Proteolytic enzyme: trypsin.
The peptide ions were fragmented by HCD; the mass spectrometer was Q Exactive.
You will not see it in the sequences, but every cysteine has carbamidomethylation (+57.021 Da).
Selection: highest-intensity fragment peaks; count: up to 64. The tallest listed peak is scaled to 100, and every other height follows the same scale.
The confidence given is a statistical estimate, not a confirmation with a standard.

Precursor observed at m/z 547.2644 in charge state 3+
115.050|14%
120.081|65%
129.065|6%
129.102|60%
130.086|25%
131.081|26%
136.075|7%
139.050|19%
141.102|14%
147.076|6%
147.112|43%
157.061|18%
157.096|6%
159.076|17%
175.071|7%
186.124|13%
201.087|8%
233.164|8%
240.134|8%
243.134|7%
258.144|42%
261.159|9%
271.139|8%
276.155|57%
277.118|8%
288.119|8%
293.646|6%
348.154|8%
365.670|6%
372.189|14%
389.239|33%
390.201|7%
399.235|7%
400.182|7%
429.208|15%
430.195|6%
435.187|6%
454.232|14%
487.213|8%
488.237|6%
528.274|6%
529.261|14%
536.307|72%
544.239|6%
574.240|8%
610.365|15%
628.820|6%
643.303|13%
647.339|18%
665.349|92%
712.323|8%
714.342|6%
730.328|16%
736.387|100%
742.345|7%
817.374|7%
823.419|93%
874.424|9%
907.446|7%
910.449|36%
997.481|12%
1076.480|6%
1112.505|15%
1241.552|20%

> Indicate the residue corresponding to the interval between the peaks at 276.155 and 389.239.
The separation is 113.084, consistent with leucine or isoleucine (L/I) at residue mass 113.084.

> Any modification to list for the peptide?
Affirmative: a diglycine remnant of ubiquitin on K3.

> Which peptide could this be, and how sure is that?
VGK[+114.0429]EDSSSAEFLEK
ID confidence: 0.99
Runners-up: none

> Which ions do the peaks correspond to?
y6 (736.387), y7 (823.419), y5 (665.349), y4 (536.307), immonium F (120.081), a2 (129.102), y2 (276.155), y1 (147.112), y2-H2O (258.144), y8 (910.449), y3 (389.239), int(SA-CO) (131.081), y1-NH3 (130.086), y11 (1241.552), y5-H2O (647.339), int(SS-H2O) (157.061), int(SA) (159.076), b6 (730.328), y10 (1112.505), int(GK[+114.0429]E) (429.208), int(K[+114.0429]E) (372.189), b5 (643.303), y9 (997.481), int(FL) (261.159), int(AE) (201.087), b6-H2O (712.323), int(K[+114.0429]ED) (487.213), int(SAE) (288.119), int(FL-CO) (233.164), int(EF) (277.118), int(AEF) (348.154), b3 (399.235), b7-H2O++ (400.182), int(SS) (175.071), b7 (817.374), int(EFL) (390.201), y12++ (742.345), int(LE) (243.134), int(GK[+114.0429]ED) (544.239), b2 (157.096), b4 (528.274), int(SAEF) (435.187), int(SS-CO) (147.076), b6++ (365.670)

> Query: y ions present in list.
y1, y2, y3, y4, y5, y6, y7, y8, y9, y10, y11 and y12.

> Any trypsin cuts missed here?
No, none.

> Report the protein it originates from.
Sorting nexin-1 (Snx1, Q9WV80), residues 224 to 237.